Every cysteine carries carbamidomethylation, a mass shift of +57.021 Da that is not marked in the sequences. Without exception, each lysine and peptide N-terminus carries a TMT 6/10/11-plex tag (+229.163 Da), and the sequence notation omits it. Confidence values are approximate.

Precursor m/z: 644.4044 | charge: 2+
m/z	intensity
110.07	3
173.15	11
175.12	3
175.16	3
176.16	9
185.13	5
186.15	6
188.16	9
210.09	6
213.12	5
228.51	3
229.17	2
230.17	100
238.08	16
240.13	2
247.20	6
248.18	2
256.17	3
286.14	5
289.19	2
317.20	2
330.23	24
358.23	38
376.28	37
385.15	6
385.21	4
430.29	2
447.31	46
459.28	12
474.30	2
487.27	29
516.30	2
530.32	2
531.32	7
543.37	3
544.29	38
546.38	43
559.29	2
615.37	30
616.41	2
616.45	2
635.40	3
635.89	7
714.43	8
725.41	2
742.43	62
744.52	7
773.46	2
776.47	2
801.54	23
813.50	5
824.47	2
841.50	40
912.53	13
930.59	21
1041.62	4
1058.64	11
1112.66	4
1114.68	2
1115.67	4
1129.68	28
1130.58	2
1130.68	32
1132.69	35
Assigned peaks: 230.17: intact tag, 256.17: internal GVV, 286.14: internal EGV, 330.23: a1, 358.23: b1, 376.28: y1, 385.21: internal EGVV, 430.29: y2-NH3, 447.31: y2, 459.28: a2, 487.27: b2, 544.29: b3, 546.38: y3, 635.40: precursor-H2O^2+, 635.89: precursor-NH3^2+, 714.43: a5, 725.41: b5-NH3, 742.43: b5, 744.52: y5, 801.54: y6, 813.50: a6, 824.47: b6-NH3, 841.50: b6, 912.53: b7, 930.59: y7
Candidates, best first:
1) QEGVVVAK - 0.99
Chemical formula: C52[13C]8H104N12[15N]2O16
Backbone bonds with an ion: 6 of 7
Measured neutral mass: 1286.794 Da
Order not fixed by the main ion series: none

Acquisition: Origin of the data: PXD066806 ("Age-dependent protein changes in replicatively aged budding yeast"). The origin of the sample is Saccharomyces cerevisiae. The study asks which nuclear proteins change in abundance in the earliest stages of replicative aging in budding yeast. Nuclei from young daughter cells (about 0-2 generations) and moderately aged mother cells (about 6-7 generations) from mini-chemostat aging devices were compared by TMT proteomics, with 5 biological replicates per group multiplexed together. Experimental condition: strain: BY4743 (diploid); material: isolated nuclei. Cleaved with trypsin. Acquisition was done on Q Exactive.